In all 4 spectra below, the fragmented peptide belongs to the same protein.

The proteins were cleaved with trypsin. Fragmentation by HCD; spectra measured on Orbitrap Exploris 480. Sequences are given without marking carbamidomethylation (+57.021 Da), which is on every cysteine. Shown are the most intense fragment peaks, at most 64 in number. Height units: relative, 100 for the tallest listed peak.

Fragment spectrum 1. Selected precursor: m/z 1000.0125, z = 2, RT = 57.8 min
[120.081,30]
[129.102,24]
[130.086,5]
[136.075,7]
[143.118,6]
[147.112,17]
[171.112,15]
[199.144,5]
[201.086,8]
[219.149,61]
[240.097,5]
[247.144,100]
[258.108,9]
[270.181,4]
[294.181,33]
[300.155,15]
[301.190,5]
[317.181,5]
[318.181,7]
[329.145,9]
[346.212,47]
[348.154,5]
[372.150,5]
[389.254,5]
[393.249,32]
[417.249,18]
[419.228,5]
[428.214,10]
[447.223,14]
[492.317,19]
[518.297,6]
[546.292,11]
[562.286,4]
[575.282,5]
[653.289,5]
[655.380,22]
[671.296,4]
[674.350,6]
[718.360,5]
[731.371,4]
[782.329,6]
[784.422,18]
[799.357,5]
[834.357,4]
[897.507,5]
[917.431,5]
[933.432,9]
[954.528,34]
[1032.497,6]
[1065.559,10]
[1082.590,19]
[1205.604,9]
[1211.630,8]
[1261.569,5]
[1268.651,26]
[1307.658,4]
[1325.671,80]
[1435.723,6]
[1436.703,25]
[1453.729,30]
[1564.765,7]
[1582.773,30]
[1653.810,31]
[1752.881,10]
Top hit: FVVAEQGGEQGLEYVVFK
Conf.: 0.99
Annotation: 147.112: y1 | 294.181: y2 | 393.249: y3 | 492.317: y4 | 655.380: y5 | 784.422: y6 | 897.507: y7 | 954.528: y8 | 1082.590: y9 | 1211.630: y10 | 1268.651: y11 | 1325.671: y12 | 1453.729: y13 | 1582.773: y14 | 1653.810: y15 | 1752.881: y16 | 247.144: b2 | 346.212: b3 | 417.249: b4 | 546.292: b5 | 674.350: b6 | 731.371: b7 | 917.431: b9 | 129.102: y1-H2O | 130.086: y1-NH3 | 1065.559: y9-NH3 | 1307.658: y12-H2O | 1435.723: y13-H2O | 1436.703: y13-NH3 | 718.360: y13-H2O²⁺ | 1564.765: y14-H2O | 219.149: a2 | 389.254: a4 | 518.297: a5 | 143.118: int. VA-CO | 171.112: int. VA | 199.144: int. VV | 201.086: int. AE | 240.097: int. EQ-H2O | 258.108: int. EQ | 270.181: int. VVA | 300.155: int. VAE | 329.145: int. AEQ | 372.150: int. EQGG | 428.214: int. VAEQ | 120.081: imm F | 136.075: imm Y

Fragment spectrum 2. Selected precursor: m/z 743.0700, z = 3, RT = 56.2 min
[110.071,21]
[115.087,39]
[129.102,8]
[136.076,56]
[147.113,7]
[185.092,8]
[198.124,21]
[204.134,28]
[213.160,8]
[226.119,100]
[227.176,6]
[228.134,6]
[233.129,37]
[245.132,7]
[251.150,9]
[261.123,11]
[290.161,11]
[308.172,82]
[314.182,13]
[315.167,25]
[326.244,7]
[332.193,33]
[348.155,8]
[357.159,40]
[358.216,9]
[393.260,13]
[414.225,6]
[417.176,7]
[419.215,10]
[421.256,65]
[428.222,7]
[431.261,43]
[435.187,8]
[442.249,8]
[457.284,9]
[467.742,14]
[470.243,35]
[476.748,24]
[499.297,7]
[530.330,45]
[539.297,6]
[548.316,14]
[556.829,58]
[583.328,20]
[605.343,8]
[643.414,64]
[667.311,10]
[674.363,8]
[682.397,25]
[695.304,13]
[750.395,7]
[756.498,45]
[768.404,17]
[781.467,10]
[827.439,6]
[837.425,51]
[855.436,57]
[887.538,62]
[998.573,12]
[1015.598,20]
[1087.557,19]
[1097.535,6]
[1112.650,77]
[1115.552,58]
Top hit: GLHLPSYSPYPQMIIVVQGK
Conf.: 0.99
Annotation: 147.113: y1 | 204.134: y2 | 332.193: y3 | 431.261: y4 | 530.330: y5 | 643.414: y6 | 756.498: y7 | 887.538: y8 | 1015.598: y9 | 1112.650: y10 | 556.829: y10²⁺ | 308.172: b3 | 421.256: b4 | 605.343: b6 | 768.404: b7 | 855.436: b8 | 428.222: b8²⁺ | 476.748: b9²⁺ | 1115.552: b10 | 129.102: y1-H2O | 314.182: y3-H2O | 315.167: y3-NH3 | 998.573: y9-NH3 | 548.316: y10-NH3²⁺ | 290.161: b3-H2O | 750.395: b7-H2O | 837.425: b8-H2O | 419.215: b8-H2O²⁺ | 467.742: b9-H2O²⁺ | 1097.535: b10-H2O | 393.260: a4 | 827.439: a8 | 1087.557: a10 | 185.092: int. PS | 198.124: int. PQ-CO | 213.160: int. IV | 226.119: int. PQ | 227.176: int. II | 228.134: int. VQ | 233.129: int. PY-CO | 245.132: int. MI | 251.150: int. LH | 261.123: int. PY | 326.244: int. IIV | 348.155: int. PSY | 357.159: int. PQM | 358.216: int. MII | 435.187: int. PSYS | 457.284: int. MIIV | 470.243: int. PQMI | 583.328: int. PQMII | 682.397: int. PQMIIV | 695.304: int. PSYSPY | 110.071: imm H | 136.076: imm Y

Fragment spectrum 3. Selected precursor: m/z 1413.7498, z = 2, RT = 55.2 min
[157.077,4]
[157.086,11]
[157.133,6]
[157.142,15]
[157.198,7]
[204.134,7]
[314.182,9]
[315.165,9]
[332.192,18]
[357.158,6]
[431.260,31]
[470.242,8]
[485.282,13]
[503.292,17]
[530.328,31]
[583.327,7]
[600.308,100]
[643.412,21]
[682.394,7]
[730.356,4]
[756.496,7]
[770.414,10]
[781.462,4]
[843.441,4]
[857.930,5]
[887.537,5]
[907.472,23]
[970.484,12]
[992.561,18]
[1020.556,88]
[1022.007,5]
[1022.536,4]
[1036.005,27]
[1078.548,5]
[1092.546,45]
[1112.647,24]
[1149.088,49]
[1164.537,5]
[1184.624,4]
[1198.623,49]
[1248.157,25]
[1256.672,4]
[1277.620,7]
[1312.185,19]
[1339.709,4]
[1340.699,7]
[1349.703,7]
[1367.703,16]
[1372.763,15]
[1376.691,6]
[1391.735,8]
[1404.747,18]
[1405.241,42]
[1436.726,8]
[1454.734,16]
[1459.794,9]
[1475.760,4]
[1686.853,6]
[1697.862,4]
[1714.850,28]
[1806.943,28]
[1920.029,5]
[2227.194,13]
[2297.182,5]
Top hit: TLNRN[Deamidated]GLHLPSYSPYPQMIIVVQGK
Conf.: 0.98
Annotation: 204.134: y2 | 332.192: y3 | 431.260: y4 | 530.328: y5 | 643.412: y6 | 756.496: y7 | 887.537: y8 | 1112.647: y10 | 1372.763: y12 | 1459.794: y13 | 1806.943: y16 | 1920.029: y17 | 2227.194: y20 | 485.282: b4 | 600.308: b5 | 770.414: b7 | 907.472: b8 | 1020.556: b9 | 1367.703: b12 | 1454.734: b13 | 1714.850: b15 | 857.930: b15²⁺ | 970.484: b17²⁺ | 1036.005: b18²⁺ | 1092.546: b19²⁺ | 2297.182: b20 | 1149.088: b20²⁺ | 1198.623: b21²⁺ | 1248.157: b22²⁺ | 1312.185: b23²⁺ | 1340.699: b24²⁺ | 314.182: y3-H2O | 315.165: y3-NH3 | 1349.703: b12-H2O | 1436.726: b13-H2O | 992.561: a9 | 1339.709: a12 | 1686.853: a15 | 1404.747: p-H2O²⁺ | 1405.241: p-NH3²⁺ | 357.158: int. PQM | 470.242: int. PQMI | 583.327: int. PQMII | 682.394: int. PQMIIV | 730.356: int. PYPQMI

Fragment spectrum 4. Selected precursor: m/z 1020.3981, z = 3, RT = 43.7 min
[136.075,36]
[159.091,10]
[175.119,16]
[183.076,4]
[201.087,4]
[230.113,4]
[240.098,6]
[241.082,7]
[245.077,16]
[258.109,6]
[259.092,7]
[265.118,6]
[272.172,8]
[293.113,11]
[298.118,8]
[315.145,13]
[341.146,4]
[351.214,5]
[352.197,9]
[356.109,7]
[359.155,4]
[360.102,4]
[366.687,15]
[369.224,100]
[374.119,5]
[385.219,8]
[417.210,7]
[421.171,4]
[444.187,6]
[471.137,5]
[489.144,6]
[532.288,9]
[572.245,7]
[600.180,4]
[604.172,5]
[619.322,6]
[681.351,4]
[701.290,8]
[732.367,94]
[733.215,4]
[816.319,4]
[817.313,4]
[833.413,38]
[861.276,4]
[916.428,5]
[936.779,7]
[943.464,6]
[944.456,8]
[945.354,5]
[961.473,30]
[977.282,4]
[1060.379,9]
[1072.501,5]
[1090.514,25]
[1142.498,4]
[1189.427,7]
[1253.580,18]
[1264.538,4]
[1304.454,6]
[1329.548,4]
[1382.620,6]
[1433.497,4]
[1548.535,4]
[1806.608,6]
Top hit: WQEQEDEDEDEDEEYEQTP[Oxidation]SYPPR
Conf.: 0.90
Annotation: 175.119: y1 | 272.172: y2 | 369.224: y3 | 532.288: y4 | 619.322: y5 | 732.367: y6 | 366.687: y6²⁺ | 833.413: y7 | 417.210: y7²⁺ | 961.473: y8 | 1090.514: y9 | 1253.580: y10 | 1382.620: y11 | 315.145: b2 | 444.187: b3 | 572.245: b4 | 701.290: b5 | 816.319: b6 | 945.354: b7 | 1060.379: b8 | 1189.427: b9 | 1304.454: b10 | 1433.497: b11 | 1548.535: b12 | 1806.608: b14 | 351.214: y3-H2O | 352.197: y3-NH3 | 943.464: y8-H2O | 1072.501: y9-H2O | 298.118: b2-NH3 | 183.076: int. P[Oxidation]S-H2O | 201.087: int. P[Oxidation]S | 230.113: int. QT | 240.098: int. QE-H2O | 241.082: int. EE-H2O | 245.077: int. ED | 258.109: int. QE | 259.092: int. EE | 265.118: int. EY-CO | 293.113: int. EY | 341.146: int. EQT-H2O | 356.109: int. EDE-H2O | 359.155: int. EQT | 360.102: int. DED | 374.119: int. EDE | 421.171: int. YEQ | 489.144: int. EDED | 136.075: imm Y | 159.091: imm W

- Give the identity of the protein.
  Cupin type-1 domain-containing protein (GLYMA_13G123500, A0A0R0GMV1, Glycine max).

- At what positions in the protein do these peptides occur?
  TLNRNGLHLPSYSPYPQMIIVVQGK (75-99), GLHLPSYSPYPQMIIVVQGK (80-99), WQEQEDEDEDEDEEYEQTPSYPPR (275-298), FVVAEQGGEQGLEYVVFK (452-469).

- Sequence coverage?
  Together they cover 67 out of 489 residues (14%).